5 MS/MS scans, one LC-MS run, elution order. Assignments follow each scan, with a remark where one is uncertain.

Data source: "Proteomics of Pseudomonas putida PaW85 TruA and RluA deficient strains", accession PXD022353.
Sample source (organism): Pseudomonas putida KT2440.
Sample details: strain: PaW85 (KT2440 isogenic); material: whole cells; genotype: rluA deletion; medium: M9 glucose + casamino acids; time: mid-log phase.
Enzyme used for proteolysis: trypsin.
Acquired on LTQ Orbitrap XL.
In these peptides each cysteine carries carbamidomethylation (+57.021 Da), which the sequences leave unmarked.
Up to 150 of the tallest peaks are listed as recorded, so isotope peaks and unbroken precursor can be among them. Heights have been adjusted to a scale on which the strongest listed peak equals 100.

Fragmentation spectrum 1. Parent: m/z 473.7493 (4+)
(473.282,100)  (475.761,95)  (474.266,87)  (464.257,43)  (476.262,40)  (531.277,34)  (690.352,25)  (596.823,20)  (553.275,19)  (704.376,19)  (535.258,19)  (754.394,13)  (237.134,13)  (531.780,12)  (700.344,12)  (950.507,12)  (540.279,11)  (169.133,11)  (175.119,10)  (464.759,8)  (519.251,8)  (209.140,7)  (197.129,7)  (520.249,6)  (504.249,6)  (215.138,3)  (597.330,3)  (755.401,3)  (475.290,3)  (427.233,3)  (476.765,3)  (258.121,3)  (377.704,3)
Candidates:
1. HVGGTTFLEPVGHRQEK (high, 90%)
Monoisotopic mass: 1890.9700 Da | Bonds covered: 7 of 16 | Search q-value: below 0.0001
Explained peaks:
* 169.133 = int PV-28
* 197.129 = int PV
* 209.140 = a2
* 237.134 = b2
* 377.704 = y6^2+
* 427.233 = y7^2+
* 475.761 = y8^2+
* 476.262 = y8^2+ M+1
* 476.765 = y8^2+ M+2
* 531.277 = y9-18^2+
* 531.780 = y9-18^2+ M+1
* 535.258 = b6-18
* 540.279 = y9^2+
* 553.275 = b6
* 596.823 = y10^2+
* 597.330 = y10^2+ M+1
* 700.344 = b7
* 754.394 = y6
* 755.401 = y6 M+1
* 950.507 = y8

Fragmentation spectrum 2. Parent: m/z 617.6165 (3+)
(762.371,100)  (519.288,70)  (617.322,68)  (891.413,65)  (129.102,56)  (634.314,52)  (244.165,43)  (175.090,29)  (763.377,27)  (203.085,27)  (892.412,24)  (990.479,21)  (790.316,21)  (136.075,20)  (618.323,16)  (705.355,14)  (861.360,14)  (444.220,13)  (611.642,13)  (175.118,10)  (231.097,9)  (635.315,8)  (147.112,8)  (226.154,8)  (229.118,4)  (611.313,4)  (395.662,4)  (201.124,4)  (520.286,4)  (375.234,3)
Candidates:
1. AMMAEGQAAVEGADGSSLR (very high, 99%)
Monoisotopic mass: 1849.8298 Da | Bonds covered: 10 of 18 | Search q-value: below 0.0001
Explained peaks:
* 175.090 = a2
* 175.118 = y1
* 201.124 = int SL
* 203.085 = b2
* 229.118 = int VE
* 375.234 = y3
* 519.288 = y5
* 634.314 = y6
* 635.315 = y6 M+1
* 705.355 = y7
* 762.371 = y8
* 763.377 = y8 M+1
* 790.316 = b8
* 861.360 = b9
* 891.413 = y9
* 892.412 = y9 M+1
* 990.479 = y10

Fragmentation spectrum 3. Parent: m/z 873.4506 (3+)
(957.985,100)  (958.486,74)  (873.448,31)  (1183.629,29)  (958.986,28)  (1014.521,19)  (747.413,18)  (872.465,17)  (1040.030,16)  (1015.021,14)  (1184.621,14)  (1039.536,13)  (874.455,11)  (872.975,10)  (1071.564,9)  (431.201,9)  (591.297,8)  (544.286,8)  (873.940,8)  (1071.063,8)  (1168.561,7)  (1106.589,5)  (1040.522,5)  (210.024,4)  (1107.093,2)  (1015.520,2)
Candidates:
1. GAMFALLPGGSHLNPHRDPFAGSLR (low, 60%)
Explained peaks:
* 591.297 = b6
* 747.413 = y7
* 873.448 = prec^3+
* 957.985 = y18^2+
* 958.486 = y18^2+ M+1
* 958.986 = y18^2+ M+2
* 1014.521 = y19^2+
* 1015.021 = y19^2+ M+1
* 1015.520 = y19^2+ M+2
* 1071.063 = y20^2+
* 1071.564 = y20^2+ M+1
* 1106.589 = y21^2+
* 1107.093 = y21^2+ M+1

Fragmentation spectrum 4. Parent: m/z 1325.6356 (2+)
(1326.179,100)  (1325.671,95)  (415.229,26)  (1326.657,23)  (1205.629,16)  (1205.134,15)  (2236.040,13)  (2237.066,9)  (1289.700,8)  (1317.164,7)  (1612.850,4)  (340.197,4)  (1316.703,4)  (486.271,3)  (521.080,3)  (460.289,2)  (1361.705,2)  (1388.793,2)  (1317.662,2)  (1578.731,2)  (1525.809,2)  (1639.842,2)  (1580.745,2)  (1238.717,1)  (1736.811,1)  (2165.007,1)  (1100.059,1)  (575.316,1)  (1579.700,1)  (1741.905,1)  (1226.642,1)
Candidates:
1. YLTNEQFDQWVRPENMLAPGGKG (low, 60%)
Explained peaks:
* 340.197 = int PGGK
* 415.229 = y5
* 486.271 = y6
* 1226.642 = y12
* 1580.745 = b12
* 1639.842 = y15
* 2165.007 = b17
* 2236.040 = b18

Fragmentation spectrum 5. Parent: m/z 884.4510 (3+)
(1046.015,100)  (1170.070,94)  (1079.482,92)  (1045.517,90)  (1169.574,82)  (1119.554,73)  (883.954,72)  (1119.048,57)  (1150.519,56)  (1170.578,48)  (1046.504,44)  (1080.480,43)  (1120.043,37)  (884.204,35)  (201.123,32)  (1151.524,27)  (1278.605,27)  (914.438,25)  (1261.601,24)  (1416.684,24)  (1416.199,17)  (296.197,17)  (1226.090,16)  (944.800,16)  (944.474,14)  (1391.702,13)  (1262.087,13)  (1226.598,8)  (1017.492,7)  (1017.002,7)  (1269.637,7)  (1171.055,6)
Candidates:
1. ISITFGGINLEDIKAPECFEIER (high, 90%)
Monoisotopic mass: 2650.3313 Da | Bonds covered: 10 of 22 | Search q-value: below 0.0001
Explained peaks:
* 201.123 = b2
* 296.197 = b3-18
* 1017.002 = y17^2+
* 1045.517 = y18^2+
* 1046.015 = y18^2+ M+1
* 1079.482 = y8
* 1080.480 = y8 M+1
* 1119.048 = y19^2+
* 1119.554 = y19^2+ M+1
* 1150.519 = y9
* 1151.524 = y9 M+1
* 1169.574 = y20^2+
* 1170.070 = y20^2+ M+1
* 1170.578 = y20^2+ M+2
* 1261.601 = y10-17
* 1269.637 = y22^2+
* 1278.605 = y10
* 1391.702 = y11